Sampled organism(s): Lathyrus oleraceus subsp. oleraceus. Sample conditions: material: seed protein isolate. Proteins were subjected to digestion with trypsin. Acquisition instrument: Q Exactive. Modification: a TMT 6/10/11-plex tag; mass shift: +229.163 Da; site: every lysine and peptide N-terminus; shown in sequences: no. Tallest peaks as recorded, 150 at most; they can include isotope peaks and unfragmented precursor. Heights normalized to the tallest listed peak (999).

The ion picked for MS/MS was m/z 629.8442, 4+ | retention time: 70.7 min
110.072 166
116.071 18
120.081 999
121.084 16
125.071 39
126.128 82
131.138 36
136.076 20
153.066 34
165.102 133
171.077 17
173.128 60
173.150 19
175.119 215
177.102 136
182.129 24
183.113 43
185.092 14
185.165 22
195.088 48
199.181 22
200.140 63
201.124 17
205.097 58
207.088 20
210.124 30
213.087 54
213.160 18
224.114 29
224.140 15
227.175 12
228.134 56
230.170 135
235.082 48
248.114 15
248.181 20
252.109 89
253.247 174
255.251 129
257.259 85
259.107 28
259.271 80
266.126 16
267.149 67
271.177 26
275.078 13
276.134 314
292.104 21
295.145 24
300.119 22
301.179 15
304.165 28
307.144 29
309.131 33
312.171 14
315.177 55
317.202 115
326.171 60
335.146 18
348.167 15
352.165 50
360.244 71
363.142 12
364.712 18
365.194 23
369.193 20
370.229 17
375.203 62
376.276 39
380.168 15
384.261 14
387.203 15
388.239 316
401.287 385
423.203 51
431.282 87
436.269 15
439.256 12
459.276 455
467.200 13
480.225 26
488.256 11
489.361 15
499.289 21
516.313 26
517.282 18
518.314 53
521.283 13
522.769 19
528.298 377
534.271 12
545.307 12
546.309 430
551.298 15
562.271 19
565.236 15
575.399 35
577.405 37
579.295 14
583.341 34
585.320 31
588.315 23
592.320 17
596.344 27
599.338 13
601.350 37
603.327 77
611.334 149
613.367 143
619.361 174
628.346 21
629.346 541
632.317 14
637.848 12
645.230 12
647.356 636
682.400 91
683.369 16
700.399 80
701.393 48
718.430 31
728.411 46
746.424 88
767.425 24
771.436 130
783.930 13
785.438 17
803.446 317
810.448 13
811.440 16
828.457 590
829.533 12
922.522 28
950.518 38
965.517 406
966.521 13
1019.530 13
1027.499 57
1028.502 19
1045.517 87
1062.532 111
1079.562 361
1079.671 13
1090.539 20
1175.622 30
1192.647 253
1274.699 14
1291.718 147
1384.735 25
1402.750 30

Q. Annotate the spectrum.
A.
ion	m/z
y1	175.119
y3	401.287
y4	516.313
y5	613.367
y6	700.399
y7	771.436
y8	828.457
y9	965.517
y10	1079.562
y11	1192.647
y12	1291.718
y14++	783.930
b1	317.202
b2	388.239
b3	459.276
b4	546.309
b5	647.356
b6	746.424
b7	803.446
b8	950.518
y2-NH3	271.177
y3-NH3	384.261
y4-NH3	499.289
y5-NH3	596.344
y6-NH3	683.369
y8-H2O	810.448
y10-NH3	1062.532
y11-NH3	1175.622
y11-NH3++	588.315
y12-NH3++	637.848
y13-NH3	1402.750
b2-H2O	370.229
b4-H2O	528.298
b6-H2O	728.411
b7-H2O	785.438
a2	360.244
a3	431.282
a4	518.314
a5	619.361
a6	718.430
a8	922.522
int. TV-CO	173.128
int. GF-CO	177.102
int. TV-H2O	183.113
int. SP	185.092
int. VI-CO	185.165
int. HG	195.088
int. LL-CO	199.181
int. QV-CO	200.140
int. TV	201.124
int. GF	205.097
int. PD	213.087
int. VI	213.160
int. NH-CO	224.114
int. LL	227.175
int. QV	228.134
int. NH	252.109
int. HGA	266.126
int. FF-CO	267.149
int. FQ	276.134
int. FF	295.145
int. SPD	300.119
int. VGF	304.165
int. NHG	309.131
int. PDL	326.171
int. GFF	352.165
int. INH	365.194
int. FQV	375.203
int. NHGA	380.168
int. FFQ	423.203
int. PDLL	439.256
int. GFFQ	480.225
immonium H	110.072
immonium F	120.081
whole tag	230.170
reporter	126.128
reporter	131.138
immonium F iso1	121.084
y9 iso1	966.521

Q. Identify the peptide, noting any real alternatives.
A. SAASTVGFFQVINHGASPDLLR
Chance of being right: 0.99

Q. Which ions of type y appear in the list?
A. y1, y3, y4, y5, y6, y7, y8, y9, y10, y11, y12 and y14.

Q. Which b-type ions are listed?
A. b1, b2, b3, b4, b5, b6, b7 and b8.

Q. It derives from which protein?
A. Fe2OG dioxygenase domain-containing protein (KIW84_061262, A0A9D4W1Y6, Pisum sativum), residues 86 to 107.